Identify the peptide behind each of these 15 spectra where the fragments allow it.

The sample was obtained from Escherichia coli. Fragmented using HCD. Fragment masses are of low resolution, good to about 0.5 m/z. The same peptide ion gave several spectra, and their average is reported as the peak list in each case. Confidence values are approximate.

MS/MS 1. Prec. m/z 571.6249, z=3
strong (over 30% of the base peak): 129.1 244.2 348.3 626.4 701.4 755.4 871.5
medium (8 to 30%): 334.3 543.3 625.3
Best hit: GKEQDHFVALDTQPK
Estimated confidence: very likely, 90%
Fragment matches:
mz,ion
244.2,y2
701.4,y6
871.5,y8
348.3,b6^2+
129.1,y1-H2O
755.4,y13-H2O^2+ or y7-NH3

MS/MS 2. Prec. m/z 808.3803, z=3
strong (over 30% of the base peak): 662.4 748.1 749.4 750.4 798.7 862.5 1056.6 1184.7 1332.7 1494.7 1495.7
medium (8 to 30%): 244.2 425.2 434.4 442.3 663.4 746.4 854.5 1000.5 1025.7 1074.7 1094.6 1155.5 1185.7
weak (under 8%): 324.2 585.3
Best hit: N(+0.98)EQDGGDLVYFQGHISPGVYAR
Estimated confidence: very likely, 85%
Also possible: none of these - long shot, 15%
Fragment matches:
mz,ion
662.4,y6
749.4,y7
862.5,y8
1056.6,y10
1184.7,y11
1494.7,y13
748.1,y13^2+
585.3,b6-NH3
663.4,y6 iso1
750.4,y7 iso1
1185.7,y11 iso1
1495.7,y13 iso1

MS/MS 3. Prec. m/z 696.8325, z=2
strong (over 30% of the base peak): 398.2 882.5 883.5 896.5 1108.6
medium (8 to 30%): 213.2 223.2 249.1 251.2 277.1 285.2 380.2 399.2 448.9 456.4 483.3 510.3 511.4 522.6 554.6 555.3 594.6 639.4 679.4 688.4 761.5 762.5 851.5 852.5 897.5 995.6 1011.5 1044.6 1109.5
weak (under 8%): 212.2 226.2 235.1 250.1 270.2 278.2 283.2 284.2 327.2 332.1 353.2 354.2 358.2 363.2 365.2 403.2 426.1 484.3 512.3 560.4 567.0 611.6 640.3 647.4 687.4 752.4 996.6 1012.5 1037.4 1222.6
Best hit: GINPN(+0.98)GSIEFGMR
Estimated confidence: near certain, 99%
Fragment matches:
mz,ion
363.2,y3
510.3,y4
639.4,y5
752.4,y6
896.5,y8
448.9,y8^2+
1011.5,y9
1108.6,y10
1222.6,y11
285.2,b3
365.2,b4-NH3
640.3,y5 iso1
897.5,y8 iso1
1109.5,y10 iso1

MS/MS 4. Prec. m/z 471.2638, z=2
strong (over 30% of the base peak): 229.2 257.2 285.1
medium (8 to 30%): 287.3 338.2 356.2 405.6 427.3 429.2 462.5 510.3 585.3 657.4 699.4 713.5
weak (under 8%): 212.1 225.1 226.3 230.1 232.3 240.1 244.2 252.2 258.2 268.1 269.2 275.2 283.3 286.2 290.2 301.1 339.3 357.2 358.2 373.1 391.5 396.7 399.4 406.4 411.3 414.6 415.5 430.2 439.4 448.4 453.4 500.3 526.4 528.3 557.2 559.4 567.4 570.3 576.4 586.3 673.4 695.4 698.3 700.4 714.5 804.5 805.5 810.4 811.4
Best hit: HFAATGKPL
Estimated confidence: near certain, 99%
Fragment matches:
mz,ion
229.2,y2
657.4,y7
804.5,y8
285.1,b2
356.2,b3
427.3,b4
528.3,b5
585.3,b6
713.5,b7
810.4,b8
338.2,b3-H2O
510.3,b5-H2O
567.4,b6-H2O
695.4,b7-H2O
257.2,a2
462.5,precursor-H2O^2+
714.5,b7 iso1
811.4,b8 iso1

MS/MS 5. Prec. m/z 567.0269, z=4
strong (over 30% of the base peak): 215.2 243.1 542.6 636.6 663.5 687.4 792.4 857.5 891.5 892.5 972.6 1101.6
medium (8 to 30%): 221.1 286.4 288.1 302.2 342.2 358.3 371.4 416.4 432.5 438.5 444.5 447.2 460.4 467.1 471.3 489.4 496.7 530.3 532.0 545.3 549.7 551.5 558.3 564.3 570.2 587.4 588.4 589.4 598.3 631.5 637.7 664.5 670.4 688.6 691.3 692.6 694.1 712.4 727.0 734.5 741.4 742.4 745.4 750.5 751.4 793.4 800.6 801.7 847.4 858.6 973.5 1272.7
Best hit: GYATDIEMIGIEDGIVEFHR
Estimated confidence: near certain, 99%
Fragment matches:
mz,ion
588.4,y4
687.4,y5
800.6,y6
857.5,y7
972.6,y8
1101.6,y9
551.5,y9^2+
636.6,y11^2+
221.1,b2
670.4,y5-NH3
688.6,y5 iso1
858.6,y7 iso1
973.5,y8 iso1

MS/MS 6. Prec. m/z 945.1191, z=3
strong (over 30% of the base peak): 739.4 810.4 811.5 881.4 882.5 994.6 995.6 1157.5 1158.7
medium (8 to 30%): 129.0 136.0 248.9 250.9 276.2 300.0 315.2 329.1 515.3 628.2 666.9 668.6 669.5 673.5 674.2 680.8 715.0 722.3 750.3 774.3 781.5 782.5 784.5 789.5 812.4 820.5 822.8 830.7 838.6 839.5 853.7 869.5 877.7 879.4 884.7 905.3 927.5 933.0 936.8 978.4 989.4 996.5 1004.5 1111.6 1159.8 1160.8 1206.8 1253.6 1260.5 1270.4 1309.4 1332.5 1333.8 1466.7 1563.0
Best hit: AEQWATGLKYDAN(+0.98)NIYLAANYGETR
Estimated confidence: toss-up, 50%
Also possible: AEQWATGLKYDANN(+0.98)IYLAANYGETR - toss-up, 40%
The doubt is over which residue is modified.
Fragment matches (best match):
mz,ion
276.2,y2
739.4,y6
810.4,y7
881.4,y8
994.6,y9
1157.5,y10
989.4,y17^2+
329.1,b3
515.3,b4
782.5,b14^2+
722.3,y6-NH3
750.3,y13^2+ or y20^3+
1253.6,y22^2+ or y11-NH3
1270.4,y11 or b23-H2O^2+
136.0,Y immonium
811.5,y7 iso1
882.5,y8 iso1
995.6,y9 iso1
1158.7,y10 iso1

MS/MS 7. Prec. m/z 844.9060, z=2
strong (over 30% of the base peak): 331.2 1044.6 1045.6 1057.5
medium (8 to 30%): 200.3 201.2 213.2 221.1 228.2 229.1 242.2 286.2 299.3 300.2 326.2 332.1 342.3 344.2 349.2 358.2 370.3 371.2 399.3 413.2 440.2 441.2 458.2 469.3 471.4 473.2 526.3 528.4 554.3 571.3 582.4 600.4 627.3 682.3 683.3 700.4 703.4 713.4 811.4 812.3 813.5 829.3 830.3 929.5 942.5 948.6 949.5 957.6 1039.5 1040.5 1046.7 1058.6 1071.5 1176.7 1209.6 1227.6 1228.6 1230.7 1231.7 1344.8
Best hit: QVDDLEELDIGIQAM
Estimated confidence: near certain, 99%
Fragment matches:
mz,ion
221.1,y2
349.2,y3
1231.7,y11
228.2,b2
458.2,b4
571.3,b5
700.4,b6
829.3,b7
942.5,b8
1057.5,b9
1227.6,b11
331.2,y3-H2O
326.2,b3-NH3
440.2,b4-H2O
441.2,b4-NH3
554.3,b5-NH3
682.3,b6-H2O
683.3,b6-NH3
811.4,b7-H2O
812.3,b7-NH3
1039.5,b9-H2O
1209.6,b11-H2O
200.3,a2
830.3,b7 iso1
1058.6,b9 iso1
1228.6,b11 iso1

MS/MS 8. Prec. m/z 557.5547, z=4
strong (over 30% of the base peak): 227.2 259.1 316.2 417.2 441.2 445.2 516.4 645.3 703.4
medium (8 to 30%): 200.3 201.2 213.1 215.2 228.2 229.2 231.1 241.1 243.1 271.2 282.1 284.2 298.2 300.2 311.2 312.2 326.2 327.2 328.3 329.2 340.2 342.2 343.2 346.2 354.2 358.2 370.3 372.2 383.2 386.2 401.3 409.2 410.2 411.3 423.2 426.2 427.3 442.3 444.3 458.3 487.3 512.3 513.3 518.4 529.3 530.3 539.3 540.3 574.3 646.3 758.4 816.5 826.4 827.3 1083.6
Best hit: AVAGAAFDIINTPEVLEGIQAK
Estimated confidence: very likely, 90%
Fragment matches:
mz,ion
346.2,y3
516.4,y5
259.1,y5^2+
645.3,y6
758.4,y7
1083.6,y10
370.3,b5
441.2,b6
703.4,b8
816.5,b9
329.2,y3-NH3
423.2,b6-H2O
271.2,a4
342.2,a5

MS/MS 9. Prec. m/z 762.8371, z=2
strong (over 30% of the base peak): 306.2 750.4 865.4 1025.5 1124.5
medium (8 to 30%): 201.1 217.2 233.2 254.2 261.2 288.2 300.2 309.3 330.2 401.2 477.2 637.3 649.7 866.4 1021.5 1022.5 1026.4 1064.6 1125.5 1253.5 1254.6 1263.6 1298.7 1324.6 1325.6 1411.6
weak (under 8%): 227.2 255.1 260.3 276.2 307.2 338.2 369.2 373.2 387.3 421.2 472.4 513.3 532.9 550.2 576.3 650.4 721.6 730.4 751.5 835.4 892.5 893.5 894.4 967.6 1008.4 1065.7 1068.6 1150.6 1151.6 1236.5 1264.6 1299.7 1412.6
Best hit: LSAEVC(+57.02)DLSEDMR
Estimated confidence: near certain, 99%
Fragment matches:
mz,ion
306.2,y2
421.2,y3
550.2,y4
637.3,y5
750.4,y6
865.4,y7
1025.5,y8
513.3,y8^2+
1124.5,y9
1253.5,y10
1324.6,y11
1411.6,y12
201.1,b2
401.2,b4
288.2,y2-H2O
1008.4,y8-NH3
1236.5,y10-NH3
254.2,b3-H2O
373.2,a4
472.4,a5
751.5,y6 iso1
866.4,y7 iso1
1026.4,y8 iso1
1125.5,y9 iso1
1254.6,y10 iso1
1325.6,y11 iso1
1412.6,y12 iso1

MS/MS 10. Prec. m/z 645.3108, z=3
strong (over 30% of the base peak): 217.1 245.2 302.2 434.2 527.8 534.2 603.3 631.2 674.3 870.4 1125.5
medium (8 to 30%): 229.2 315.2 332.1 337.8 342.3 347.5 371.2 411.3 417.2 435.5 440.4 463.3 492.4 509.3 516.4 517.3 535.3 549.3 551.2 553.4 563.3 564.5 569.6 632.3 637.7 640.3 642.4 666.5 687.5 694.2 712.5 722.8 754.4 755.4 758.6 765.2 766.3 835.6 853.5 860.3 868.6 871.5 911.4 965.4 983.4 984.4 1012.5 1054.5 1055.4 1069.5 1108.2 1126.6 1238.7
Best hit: IPDNISDDLAAIFDPFGN
Estimated confidence: near certain, 99%
Fragment matches:
mz,ion
434.2,y4
549.3,y5
553.4,b5
640.3,b6
755.4,b7
870.4,b8
983.4,b9
492.4,b9^2+
1054.5,b10
527.8,b10^2+
1125.5,b11
563.3,b11^2+
1238.7,b12
417.2,y4-NH3
965.4,b9-H2O
871.5,b8 iso1
984.4,b9 iso1
1055.4,b10 iso1
1126.6,b11 iso1

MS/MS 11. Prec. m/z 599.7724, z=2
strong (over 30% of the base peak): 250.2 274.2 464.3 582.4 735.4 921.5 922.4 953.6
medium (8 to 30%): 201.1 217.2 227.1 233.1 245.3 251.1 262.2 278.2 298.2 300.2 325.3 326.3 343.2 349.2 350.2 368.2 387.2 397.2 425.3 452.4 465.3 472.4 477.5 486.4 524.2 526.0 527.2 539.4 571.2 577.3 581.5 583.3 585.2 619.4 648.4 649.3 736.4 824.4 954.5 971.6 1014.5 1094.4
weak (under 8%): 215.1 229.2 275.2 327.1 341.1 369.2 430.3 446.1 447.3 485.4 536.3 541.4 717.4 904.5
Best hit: NYWSALDSDK
Estimated confidence: near certain, 99%
Fragment matches:
mz,ion
262.2,y2
349.2,y3
577.3,y5
648.4,y6
735.4,y7
368.2,y7^2+
921.5,y8
278.2,b2
904.5,y8-NH3
250.2,a2
464.3,y4 or b3
649.3,y6 iso1
736.4,y7 iso1
922.4,y8 iso1

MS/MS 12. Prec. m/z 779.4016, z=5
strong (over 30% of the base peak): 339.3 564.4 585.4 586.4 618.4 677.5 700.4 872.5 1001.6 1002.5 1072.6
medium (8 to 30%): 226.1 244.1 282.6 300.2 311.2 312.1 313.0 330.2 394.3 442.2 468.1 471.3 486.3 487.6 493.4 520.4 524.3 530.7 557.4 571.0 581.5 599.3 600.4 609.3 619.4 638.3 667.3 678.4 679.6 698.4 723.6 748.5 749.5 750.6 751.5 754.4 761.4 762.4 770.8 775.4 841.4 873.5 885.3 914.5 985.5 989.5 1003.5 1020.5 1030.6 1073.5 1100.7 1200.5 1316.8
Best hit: ALPAAPGVAIAEGWQDATLPLMEQVYQASTLDPALER
Estimated confidence: very likely, 90%
Fragment matches:
mz,ion
585.4,y5
700.4,y6
914.5,y8
1001.6,y9
1072.6,y10
1200.5,y11
677.5,b8
339.3,b8^2+
748.5,b9
471.3,y4-NH3
1100.7,b13-H2O
586.4,y5 iso1
1073.5,y10 iso1

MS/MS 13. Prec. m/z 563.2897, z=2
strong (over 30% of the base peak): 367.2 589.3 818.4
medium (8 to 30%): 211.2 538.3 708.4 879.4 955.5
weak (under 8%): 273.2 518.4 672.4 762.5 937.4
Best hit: GIHGGDPLMTK
Estimated confidence: very likely, 90%
Fragment matches:
mz,ion
589.3,y5
818.4,y8
955.5,y9
937.4,y9-H2O

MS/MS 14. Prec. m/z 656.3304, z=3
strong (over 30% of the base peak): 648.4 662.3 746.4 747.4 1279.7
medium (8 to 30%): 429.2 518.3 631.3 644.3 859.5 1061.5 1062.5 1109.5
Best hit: LQSMMAPFSDLVPEVFR
Estimated confidence: very likely, 90%
Fragment matches:
mz,ion
746.4,y6
859.5,y7
1061.5,y9
662.3,b6
644.3,b6-H2O or y11-H2O^2+
747.4,y6 iso1
1062.5,y9 iso1

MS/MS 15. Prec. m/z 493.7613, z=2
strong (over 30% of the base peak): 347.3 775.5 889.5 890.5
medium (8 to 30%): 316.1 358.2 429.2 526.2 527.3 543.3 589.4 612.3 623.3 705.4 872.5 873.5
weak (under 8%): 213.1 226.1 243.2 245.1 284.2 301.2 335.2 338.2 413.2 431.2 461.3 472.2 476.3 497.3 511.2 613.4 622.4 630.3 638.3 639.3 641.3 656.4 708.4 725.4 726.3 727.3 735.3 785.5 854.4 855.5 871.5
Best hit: PNADELLSK
Estimated confidence: near certain, 99%
Fragment matches:
mz,ion
347.3,y3
589.4,y5
775.5,y7
889.5,y8
527.3,b5
871.5,y8-H2O
872.5,y8-NH3
622.4,b6-H2O
623.3,b6-NH3
735.3,b7-H2O
612.3,a6
725.4,a7
890.5,y8 iso1